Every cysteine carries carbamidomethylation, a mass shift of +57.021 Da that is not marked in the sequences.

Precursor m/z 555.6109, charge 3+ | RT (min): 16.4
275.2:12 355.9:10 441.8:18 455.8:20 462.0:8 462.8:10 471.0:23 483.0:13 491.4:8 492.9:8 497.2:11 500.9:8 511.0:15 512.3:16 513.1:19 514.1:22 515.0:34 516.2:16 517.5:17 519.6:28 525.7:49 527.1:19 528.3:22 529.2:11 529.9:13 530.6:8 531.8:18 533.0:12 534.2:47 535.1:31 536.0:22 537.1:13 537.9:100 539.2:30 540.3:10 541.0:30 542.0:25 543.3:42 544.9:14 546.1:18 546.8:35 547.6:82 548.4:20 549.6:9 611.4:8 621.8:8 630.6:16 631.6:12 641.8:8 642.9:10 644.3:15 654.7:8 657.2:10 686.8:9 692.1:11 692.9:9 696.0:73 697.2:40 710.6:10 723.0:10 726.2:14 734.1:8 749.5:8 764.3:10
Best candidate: no peptide assigned
Neutral mass: 1663.811 Da

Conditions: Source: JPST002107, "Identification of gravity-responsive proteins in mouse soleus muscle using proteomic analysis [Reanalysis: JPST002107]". The sample was obtained from Mus musculus. Recorded for this sample: strain: C57BL/6J; material: soleus muscle; treatment: hypergravity. Cleavage enzyme: trypsin. The measurements were made on LTQ Orbitrap Elite. MS2 resolution: low (0.5 m/z tolerance).